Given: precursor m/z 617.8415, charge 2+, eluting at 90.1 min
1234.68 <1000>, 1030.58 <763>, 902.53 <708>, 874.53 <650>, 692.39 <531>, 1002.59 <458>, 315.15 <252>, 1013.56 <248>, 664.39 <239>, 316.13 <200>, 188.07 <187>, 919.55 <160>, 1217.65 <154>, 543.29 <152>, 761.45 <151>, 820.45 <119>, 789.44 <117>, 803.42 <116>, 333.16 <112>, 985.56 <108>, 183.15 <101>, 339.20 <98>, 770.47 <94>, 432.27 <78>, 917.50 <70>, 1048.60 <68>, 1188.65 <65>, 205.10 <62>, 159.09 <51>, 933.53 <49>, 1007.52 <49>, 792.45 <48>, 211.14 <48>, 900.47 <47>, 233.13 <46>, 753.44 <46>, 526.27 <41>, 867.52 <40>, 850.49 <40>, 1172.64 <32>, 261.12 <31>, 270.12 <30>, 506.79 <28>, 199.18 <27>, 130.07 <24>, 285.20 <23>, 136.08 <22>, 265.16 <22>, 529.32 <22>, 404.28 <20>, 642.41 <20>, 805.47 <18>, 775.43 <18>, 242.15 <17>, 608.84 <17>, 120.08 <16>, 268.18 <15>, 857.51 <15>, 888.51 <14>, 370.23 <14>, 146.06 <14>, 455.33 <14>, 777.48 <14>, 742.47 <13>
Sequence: RKFPYPLQW (high)
Explained intensity: 79%
Cleavages seen: 7 of 8
Source protein: Transmembrane protein 141 (TMEM141, Q96I45)
Protein's organism: Homo sapiens
Fragment annotation: 120.08 (imm(F)); 136.08 (imm(Y)); 159.09 (imm(W)); 183.15 (PL-28 internal); 205.10 (y1); 211.14 (PL internal); 233.13 (PY-28 internal); 242.15 (LQ internal); 261.12 (PY internal); 265.16 (b4(2+)); 268.18 (b2-17); 285.20 (b2); 315.15 (y2-18); 316.13 (y2-17); 333.16 (y2); 339.20 (PLQ internal); 404.28 (a3); 432.27 (b3); 506.79 (b8-18(2+)); 526.27 (y4-17); 529.32 (b4); 543.29 (y4); 608.84 (p-18(2+)); 664.39 (a5); 692.39 (b5); 761.45 (a6); 789.44 (b6); 874.53 (a7); 902.53 (b7); 1002.59 (a8); 1013.56 (b8-17); 1030.58 (b8); 1234.68 (p)

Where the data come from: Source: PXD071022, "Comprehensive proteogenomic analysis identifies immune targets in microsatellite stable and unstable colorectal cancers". Material from Homo sapiens was analysed. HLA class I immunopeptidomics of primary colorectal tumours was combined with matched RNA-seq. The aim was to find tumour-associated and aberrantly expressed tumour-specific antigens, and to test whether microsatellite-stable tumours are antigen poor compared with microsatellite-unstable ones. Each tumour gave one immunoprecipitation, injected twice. Sample details: material: primary tumor tissue (colon); clinical group: colorectal adenocarcinoma; extract: HLA class I peptides (W6/32 immunoprecipitation). No protease digestion was performed before the peptides were measured. Measured on Orbitrap Ascend.